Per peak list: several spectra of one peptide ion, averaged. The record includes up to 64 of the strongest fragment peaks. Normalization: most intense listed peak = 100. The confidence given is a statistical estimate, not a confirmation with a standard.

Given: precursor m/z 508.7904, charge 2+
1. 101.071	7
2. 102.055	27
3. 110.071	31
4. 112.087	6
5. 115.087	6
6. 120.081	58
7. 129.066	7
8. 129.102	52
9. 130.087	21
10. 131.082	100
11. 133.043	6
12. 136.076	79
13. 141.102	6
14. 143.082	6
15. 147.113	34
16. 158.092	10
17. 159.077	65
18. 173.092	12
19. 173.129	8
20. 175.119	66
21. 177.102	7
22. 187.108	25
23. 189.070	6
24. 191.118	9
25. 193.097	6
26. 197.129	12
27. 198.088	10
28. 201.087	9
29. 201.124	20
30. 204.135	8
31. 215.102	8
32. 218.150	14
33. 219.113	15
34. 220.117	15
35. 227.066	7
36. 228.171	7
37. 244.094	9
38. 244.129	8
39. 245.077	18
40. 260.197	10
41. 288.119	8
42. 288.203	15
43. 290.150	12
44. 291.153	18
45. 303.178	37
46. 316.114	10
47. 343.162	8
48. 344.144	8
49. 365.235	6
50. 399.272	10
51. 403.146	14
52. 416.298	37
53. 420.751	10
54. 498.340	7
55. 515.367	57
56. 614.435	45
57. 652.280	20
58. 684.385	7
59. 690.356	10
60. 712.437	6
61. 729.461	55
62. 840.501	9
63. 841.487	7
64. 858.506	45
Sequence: SAEDVVKLR, very strong, 99%
Modified residues: none; Theoretical neutral mass: 1015.5662 Da; Share of listed intensity explained: 54%; Bonds covered: 7 of 8; Source protein: Isocitrate lyase (aceA, P0A9G6); Residues: 28-36
Peak identities: a_2 (131.082), y_1 (175.119), b_2 (159.077), y_4 (515.367), y_6 (729.461), y_5 (614.435), y_7 (858.506), y_3 (416.298), imm(E) (102.055), int(DV-CO) (187.108), int(ED) (245.077), y_2 (288.203), b_4 (403.146), int(AE-CO) (173.092), y_7-H2O++ (420.751), y_3-NH3 (399.272), y_1-NH3 (158.092), int(AED) (316.114), y_7-H2O (840.501), int(AE) (201.087), int(DV) (215.102), int(EDV) (344.144), b_3 (288.119), int(VK) (228.171), int(ED-H2O) (227.066), y_4-NH3 (498.340), imm(R-NH3) (112.087), y_6++ (365.235), y_6-NH3 (712.437)

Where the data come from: Sample origin: Escherichia coli. Note that fragmentation was by HCD.